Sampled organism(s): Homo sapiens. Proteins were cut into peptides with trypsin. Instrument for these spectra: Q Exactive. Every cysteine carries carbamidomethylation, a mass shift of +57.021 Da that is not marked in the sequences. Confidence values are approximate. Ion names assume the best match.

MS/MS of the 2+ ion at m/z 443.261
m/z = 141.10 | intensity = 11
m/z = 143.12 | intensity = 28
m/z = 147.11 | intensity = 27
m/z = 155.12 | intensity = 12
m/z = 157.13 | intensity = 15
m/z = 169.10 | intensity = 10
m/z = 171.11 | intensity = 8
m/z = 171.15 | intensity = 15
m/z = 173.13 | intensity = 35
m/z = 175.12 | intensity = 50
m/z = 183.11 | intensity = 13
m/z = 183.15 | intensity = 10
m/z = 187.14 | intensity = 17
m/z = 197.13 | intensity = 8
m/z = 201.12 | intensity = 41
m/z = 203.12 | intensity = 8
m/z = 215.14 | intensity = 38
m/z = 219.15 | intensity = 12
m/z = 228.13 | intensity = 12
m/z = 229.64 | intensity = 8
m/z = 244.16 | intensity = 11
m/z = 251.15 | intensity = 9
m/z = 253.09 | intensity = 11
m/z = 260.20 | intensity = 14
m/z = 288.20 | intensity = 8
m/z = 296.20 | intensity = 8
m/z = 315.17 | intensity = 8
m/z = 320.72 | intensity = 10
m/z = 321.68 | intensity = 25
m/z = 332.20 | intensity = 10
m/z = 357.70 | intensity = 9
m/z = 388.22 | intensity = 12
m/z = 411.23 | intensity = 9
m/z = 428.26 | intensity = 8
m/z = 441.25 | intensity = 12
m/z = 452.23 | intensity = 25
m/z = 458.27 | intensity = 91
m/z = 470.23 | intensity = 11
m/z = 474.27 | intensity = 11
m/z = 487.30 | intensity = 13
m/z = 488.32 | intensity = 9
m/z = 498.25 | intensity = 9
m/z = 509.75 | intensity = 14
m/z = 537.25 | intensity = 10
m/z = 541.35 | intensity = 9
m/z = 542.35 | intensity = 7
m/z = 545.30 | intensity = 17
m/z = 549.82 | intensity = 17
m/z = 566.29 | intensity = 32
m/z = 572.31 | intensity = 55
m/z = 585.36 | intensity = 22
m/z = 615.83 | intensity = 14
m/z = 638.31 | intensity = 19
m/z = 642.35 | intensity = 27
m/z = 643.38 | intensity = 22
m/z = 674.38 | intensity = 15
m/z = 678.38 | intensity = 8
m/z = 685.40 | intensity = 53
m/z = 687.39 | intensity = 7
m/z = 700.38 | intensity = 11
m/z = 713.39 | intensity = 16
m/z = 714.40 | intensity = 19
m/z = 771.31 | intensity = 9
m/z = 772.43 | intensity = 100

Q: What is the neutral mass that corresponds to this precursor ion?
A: 884.507 Da, i.e. (m/z − 1.00728) × 2.

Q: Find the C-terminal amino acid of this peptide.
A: That is arginine (R).

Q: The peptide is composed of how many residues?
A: It has 8 residues.

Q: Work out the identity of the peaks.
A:
173.13 → a2
175.12 → y1
183.11 → b2-H2O
201.12 → b2
229.64 → y4++
296.20 → b3-H2O
441.25 → y4-NH3
458.27 → y4
572.31 → y5
685.40 → y6
772.43 → y7

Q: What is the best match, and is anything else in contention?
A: ISLNPSVR, almost certain

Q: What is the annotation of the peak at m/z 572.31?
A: m/z: 572.31 | Ion: y5 | Description: the last 5 residues (NPSVR), charge 1+